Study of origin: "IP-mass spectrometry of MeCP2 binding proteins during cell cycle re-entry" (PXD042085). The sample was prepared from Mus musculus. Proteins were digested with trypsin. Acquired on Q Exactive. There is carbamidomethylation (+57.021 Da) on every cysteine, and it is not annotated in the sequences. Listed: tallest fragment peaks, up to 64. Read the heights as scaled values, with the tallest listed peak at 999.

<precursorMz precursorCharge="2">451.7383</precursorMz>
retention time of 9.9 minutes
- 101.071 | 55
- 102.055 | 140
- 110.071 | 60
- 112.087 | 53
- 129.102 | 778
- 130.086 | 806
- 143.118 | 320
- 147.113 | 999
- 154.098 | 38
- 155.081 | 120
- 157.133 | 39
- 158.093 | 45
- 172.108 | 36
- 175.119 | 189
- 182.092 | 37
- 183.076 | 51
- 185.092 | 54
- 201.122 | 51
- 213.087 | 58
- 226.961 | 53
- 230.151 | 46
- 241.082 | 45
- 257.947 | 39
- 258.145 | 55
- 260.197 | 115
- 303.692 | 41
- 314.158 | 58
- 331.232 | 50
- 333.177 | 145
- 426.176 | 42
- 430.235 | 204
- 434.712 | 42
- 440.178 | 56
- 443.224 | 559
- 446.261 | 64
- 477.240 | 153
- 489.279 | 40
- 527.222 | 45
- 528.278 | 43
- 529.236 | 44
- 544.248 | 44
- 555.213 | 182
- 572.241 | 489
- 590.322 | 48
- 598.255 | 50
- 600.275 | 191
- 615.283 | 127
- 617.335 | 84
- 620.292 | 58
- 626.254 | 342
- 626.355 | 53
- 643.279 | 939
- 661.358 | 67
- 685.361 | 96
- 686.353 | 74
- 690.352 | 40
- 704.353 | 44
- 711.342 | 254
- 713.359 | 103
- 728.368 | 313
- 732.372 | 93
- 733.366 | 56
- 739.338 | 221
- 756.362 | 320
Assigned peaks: 147.113: y1, 260.197: y2, 331.232: y3, 314.158: b2, 572.241: b4, 643.279: b5, 756.362: b6, 129.102: y1-H2O, 130.086: y1-NH3, 426.176: b3-NH3, 555.213: b4-NH3, 626.254: b5-NH3, 739.338: b6-NH3, 544.248: a4, 615.283: a5, 728.368: a6, 443.224: prec-NH3++, 102.055: imm. E, 112.087: imm. R-NH3
Peptide matches:
- (+43.01)-NREEAIK (0.80)
Measured neutral mass: 901.462 Da